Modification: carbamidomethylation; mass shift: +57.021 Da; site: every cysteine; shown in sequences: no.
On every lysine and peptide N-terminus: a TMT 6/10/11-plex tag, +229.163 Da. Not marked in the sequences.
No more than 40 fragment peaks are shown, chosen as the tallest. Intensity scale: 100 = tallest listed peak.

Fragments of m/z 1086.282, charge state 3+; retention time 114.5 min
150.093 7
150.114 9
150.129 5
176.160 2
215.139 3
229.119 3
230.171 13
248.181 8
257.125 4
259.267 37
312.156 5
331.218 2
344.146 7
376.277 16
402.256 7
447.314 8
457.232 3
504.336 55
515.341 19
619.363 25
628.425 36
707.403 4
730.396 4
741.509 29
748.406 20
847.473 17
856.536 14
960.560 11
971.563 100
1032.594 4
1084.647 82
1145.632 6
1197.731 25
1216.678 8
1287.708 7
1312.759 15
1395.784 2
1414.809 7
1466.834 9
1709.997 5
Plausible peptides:
1. TAILIDDIIDTAGTITLAANALVEN[+0.9840]GAK	secure
Modified residues: deamidation on N25 | Theoretical neutral mass: 3255.8219 Da | Cleavages seen: 20 of 27 | Source protein: Ribose-phosphate pyrophosphokinase (prs, P14193) | Protein positions: 219-246 | Order taken from the database: T11-L17, N20-A21
Assignments:
971.56  b7
1084.65  b8
504.34  y3
628.43  b4
741.51  b5
619.36  y4
1197.73  b9
748.41  y5
515.34  b3
847.47  y6
376.28  y1
1312.76  b10
856.54  b6
230.17  cleaved tag
960.56  y7
1466.83  b12-H2O
1216.68  y10
447.31  y2
344.15  internal IDD
1287.71  y11
402.26  b2
1145.63  y9
730.40  y5-H2O
257.13  internal AAN
215.14  internal TI
457.23  internal LIDD
229.12  internal ID
331.22  b1

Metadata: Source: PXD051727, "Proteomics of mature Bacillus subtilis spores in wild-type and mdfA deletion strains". Species: Bacillus subtilis PY79. The sample: strain: PY79; material: mature spores; extract: high pH reversed-phase peptide fraction; fraction: 6. Digested with trypsin. Spectra from Orbitrap Fusion.